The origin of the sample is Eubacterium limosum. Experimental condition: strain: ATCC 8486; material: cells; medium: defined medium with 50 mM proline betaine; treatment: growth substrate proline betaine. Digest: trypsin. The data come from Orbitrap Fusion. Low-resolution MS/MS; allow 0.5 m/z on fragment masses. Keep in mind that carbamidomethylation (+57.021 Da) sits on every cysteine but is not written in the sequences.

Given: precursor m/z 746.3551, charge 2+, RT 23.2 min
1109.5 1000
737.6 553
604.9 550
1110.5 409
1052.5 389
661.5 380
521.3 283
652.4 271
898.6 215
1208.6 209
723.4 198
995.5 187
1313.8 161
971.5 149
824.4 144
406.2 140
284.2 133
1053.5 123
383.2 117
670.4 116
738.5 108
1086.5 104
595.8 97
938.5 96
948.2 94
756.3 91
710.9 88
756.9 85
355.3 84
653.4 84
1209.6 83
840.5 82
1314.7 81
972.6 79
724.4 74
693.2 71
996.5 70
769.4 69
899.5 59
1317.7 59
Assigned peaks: 406.2 -> y3+ +ACR, 521.3 -> y4+ +D, 652.4 -> y5+ +M, 723.4 -> y6+ +A, 824.4 -> y7+ +T, 938.5 -> y8+ +N, 995.5 -> y9+ +G, 1052.5 -> y10+ +G, 1109.5 -> y11+ +G, 1208.6 -> y12+ +V, 604.9 -> y12++, 661.5 -> y13++ +I, 284.2 -> b3+ +VAI, 383.2 -> b4+ +V, 769.4 -> b9+, 840.5 -> b10+ +A, 971.5 -> b11+ +M, 1086.5 -> b12+ +D, 1317.7 -> b14+ +AC, 595.8 -> y12-H2O++, 355.3 -> a4+, 737.6 -> prec-H2O++, 653.4 -> y5+ isotope, 724.4 -> y6+ isotope, 972.6 -> b11+ isotope, 996.5 -> y9+ isotope, 1053.5 -> y10+ isotope, 1110.5 -> y11+ isotope, 1209.6 -> y12+ isotope
Likeliest peptide: VAIVGGGNTAMDACR (99%)
Mods: only the fixed ones
Molecular formula: C59H102N20O21S2
Precursor error: -0.9 ppm
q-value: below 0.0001
Measured neutral mass: 1490.696 Da
Order not fixed by the main ion series: V1-A2, A13-C14